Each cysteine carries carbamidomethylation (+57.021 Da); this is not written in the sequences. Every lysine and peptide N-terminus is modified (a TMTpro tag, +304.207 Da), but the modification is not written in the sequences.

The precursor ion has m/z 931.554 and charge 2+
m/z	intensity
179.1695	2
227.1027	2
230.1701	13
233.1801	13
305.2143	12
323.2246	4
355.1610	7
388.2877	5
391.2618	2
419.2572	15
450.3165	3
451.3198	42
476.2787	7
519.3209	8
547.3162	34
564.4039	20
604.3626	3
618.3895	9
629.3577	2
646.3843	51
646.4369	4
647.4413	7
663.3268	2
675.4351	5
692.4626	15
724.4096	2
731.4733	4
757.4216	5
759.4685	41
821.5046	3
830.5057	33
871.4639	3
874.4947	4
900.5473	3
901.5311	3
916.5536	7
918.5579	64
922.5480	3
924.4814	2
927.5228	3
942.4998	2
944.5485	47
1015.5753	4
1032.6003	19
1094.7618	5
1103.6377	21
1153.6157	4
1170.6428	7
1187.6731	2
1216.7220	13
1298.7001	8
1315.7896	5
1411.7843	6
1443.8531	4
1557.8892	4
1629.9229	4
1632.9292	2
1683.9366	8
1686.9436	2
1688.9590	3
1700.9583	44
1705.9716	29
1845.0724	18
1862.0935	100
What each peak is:
  451.3198 y1+ +K
  564.4039 y2+ +L
  692.4626 y3+ +Q
  821.5046 y4+ +E
  918.5579 y5+ +P
  1032.6003 y6+ +N
  1103.6377 y7+ +A
  1216.7220 y8+ +I
  1315.7896 y9+ +V
  1443.8531 y11+ +GA
  419.2572 b1+ +N
  476.2787 b2+ +G
  547.3162 b3+ +A
  646.3843 b4+ +V
  759.4685 b5+ +I
  830.5057 b6+ +A
  944.5485 b7+ +N
  1170.6428 b9+ +PE
  1298.7001 b10+ +Q
  1411.7843 b11+ +L
  675.4351 y3-NH3+
  900.5473 y5-H2O+
  901.5311 y5-NH3+
  1015.5753 y6-NH3+
  629.3577 b4-NH3+
  927.5228 b7-NH3+
  1153.6157 b9-NH3+
  391.2618 a1+
  519.3209 a3+
  618.3895 a4+
  731.4733 a5+
  916.5536 a7+
  922.5480 precursor-H2O++
  1862.0935 precursor+
  227.1027 int(PE)
  355.1610 int(PEQ)
  305.2143 intact tag
Peptide: NGAVIANPEQLK (secure)
Molecular formula: C70[13C]14H142N18[15N]4O24; Intensity explained: 76%; Bond coverage: 11 of 11; Taxon: Python bivittatus

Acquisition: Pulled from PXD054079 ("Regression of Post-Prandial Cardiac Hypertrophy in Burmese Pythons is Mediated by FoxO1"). The biological material was derived from Python bivittatus. Sample details: material: heart ventricle tissue; mixed: pooled feeding timepoints (TMT multiplex). Proteolysis was carried out with trypsin. MS instrument: Q Exactive HF-X. Note that fragments of known charge are reported as if singly charged.